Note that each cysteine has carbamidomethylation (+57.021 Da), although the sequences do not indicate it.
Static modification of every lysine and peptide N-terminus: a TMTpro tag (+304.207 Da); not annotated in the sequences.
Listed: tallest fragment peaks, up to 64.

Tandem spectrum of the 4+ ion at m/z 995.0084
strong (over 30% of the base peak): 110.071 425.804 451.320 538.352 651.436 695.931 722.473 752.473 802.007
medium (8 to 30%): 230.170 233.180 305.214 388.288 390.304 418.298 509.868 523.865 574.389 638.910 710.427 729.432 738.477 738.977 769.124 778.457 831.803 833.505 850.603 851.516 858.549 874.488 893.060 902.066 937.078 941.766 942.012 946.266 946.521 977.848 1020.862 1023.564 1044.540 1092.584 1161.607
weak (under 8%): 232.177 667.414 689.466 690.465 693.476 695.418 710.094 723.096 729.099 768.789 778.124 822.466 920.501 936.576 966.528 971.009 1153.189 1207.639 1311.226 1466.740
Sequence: IKPVTENLVLSS[Phospho]HTGFCQSS[Phospho]GDEALSK
Conf.: 30%
Close rivals: IKPVTENLVLS[Phospho]SHTGFCQSS[Phospho]GDEALSK (25%); IKPVTENLVLSSHTGFCQS[Phospho]S[Phospho]GDEALSK (15%); IKPVTENLVLSS[Phospho]HTGFCQS[Phospho]SGDEALSK (10%); anything else (20%)
Observed mass: 3976.004 Da
Peak labels under the best match:
| m/z | ion |
|---|---|
| 110.071 | imm. H |
| 305.214 | cleaved tag |
| 390.304 | a1 |
| 418.298 | b1 |
| 425.804 | b2++ |
| 451.320 | y1 |
| 523.865 | b4++ |
| 538.352 | y2 |
| 574.389 | b5++ |
| 638.910 | b6++ |
| 651.436 | y3 |
| 695.931 | b7++ |
| 722.473 | y4 |
| 752.473 | b8++ |
| 802.007 | b9++ |
| 833.505 | y5-H2O |
| 850.603 | b2 |
| 851.516 | y5 |
| 858.549 | b10++ |
| 893.060 | b11-H2O++ |
| 902.066 | b11++ |
| 936.576 | b12-H3PO4++ |
| 937.078 | b12-H3PO4++ iso1 |
| 1023.564 | y7 |
| 1092.584 | y8-H3PO4 |

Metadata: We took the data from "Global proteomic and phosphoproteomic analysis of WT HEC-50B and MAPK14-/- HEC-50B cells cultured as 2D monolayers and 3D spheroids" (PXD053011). organism=Homo sapiens. The sample: strain: HEC-50B; material: cells; time: 12 days culture; extract: phosphopeptides (Fe-NTA enrichment); mixed conditions: wild type and MAPK14 knockout, 2D monolayer and 3D spheroid; fraction: 4. Digestion protease: trypsin. Instrument: Orbitrap Exploris 480; fragmentation: HCD.